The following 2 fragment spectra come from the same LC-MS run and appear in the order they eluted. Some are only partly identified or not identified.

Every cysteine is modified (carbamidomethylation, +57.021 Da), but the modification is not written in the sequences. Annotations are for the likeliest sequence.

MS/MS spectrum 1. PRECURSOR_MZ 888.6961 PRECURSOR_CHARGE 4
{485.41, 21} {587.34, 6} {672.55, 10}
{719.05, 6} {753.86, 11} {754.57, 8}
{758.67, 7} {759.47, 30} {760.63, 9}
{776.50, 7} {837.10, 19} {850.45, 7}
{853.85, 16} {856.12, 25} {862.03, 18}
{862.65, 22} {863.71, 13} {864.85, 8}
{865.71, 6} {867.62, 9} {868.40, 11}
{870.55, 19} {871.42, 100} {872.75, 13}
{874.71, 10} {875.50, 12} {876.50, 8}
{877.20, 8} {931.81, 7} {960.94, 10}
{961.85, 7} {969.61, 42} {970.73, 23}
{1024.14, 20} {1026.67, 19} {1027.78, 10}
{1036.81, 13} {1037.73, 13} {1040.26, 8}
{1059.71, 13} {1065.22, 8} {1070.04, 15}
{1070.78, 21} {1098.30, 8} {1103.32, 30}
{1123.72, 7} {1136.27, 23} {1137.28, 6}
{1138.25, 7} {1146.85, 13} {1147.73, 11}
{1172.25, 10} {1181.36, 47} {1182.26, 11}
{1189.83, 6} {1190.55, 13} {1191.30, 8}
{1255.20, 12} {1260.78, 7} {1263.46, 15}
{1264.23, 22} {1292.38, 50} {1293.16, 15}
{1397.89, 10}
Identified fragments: none made
Putative peptide: no peptide assigned

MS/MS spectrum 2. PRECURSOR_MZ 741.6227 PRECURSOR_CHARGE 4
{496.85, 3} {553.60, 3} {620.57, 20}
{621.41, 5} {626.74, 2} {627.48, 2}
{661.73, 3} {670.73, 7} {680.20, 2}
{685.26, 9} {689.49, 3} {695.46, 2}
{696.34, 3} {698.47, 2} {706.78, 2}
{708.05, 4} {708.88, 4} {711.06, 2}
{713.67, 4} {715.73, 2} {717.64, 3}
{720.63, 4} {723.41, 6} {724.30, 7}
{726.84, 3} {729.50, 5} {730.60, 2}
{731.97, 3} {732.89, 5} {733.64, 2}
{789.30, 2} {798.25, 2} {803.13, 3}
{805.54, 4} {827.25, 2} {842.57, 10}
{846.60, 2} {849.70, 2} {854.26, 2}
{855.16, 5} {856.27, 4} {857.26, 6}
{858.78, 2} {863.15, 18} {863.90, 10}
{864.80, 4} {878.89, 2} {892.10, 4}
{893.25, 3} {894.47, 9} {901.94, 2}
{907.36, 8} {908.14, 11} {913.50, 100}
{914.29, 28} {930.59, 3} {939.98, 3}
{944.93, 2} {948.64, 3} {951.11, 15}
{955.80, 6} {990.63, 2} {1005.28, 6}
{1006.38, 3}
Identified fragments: y10(2+) or y15(3+) 620.57, y6 729.50, y6 isotope 730.60, y7 842.57, b15(2+) 863.15, y22(3+) 894.47, y23(3+) 913.50, y24(3+) 951.11, y8 955.80
Putative peptide: IIGPLEDSELFNQDDFHLLENIILK and a calcium ion in place of two protons (+37.947 Da), position not fixed by the fragments
Reliability: 40%

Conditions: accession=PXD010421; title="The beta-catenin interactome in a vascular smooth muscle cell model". The sample derives from Rattus norvegicus. Recorded for this sample: strain: A10 (ATCC CRL-1476); material: aortic vascular smooth muscle cells; medium: high glucose DMEM with 10% fetal bovine serum; treatment: anti-beta-catenin antibody pull-down; extract: immunoprecipitate eluate. The protease used was trypsin. Instrument and fragmentation method: LTQ Orbitrap Elite, CID. Fragments were measured at unit resolution, so match them within 0.5 m/z.